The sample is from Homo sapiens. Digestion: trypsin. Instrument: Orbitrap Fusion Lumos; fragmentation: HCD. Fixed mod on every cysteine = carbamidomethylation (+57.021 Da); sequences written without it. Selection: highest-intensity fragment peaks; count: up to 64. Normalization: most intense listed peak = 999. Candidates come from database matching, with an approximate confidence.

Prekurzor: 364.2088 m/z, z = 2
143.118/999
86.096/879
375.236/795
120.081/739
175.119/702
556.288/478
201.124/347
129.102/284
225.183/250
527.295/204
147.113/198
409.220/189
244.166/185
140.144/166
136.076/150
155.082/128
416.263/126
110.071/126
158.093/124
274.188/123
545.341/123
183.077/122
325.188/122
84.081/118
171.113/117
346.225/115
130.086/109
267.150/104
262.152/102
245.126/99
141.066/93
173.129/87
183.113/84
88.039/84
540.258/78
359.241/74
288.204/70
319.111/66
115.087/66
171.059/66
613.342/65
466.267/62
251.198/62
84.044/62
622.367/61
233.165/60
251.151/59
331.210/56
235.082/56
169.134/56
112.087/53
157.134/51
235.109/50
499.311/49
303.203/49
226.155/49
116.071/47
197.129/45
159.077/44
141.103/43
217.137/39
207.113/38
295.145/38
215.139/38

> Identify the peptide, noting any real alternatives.
[-17.0265]-QAGITVR
Confidence in the match: 90%

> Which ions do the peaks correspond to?
mz,ion
84.044,a1
86.096,imm(L/I)
112.087,imm(R-NH3)
155.082,a2
158.093,y1-NH3
175.119,y1
183.077,b2
274.188,y2
375.236,y3
545.341,y5

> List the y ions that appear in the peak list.
y1, y2, y3 and y5.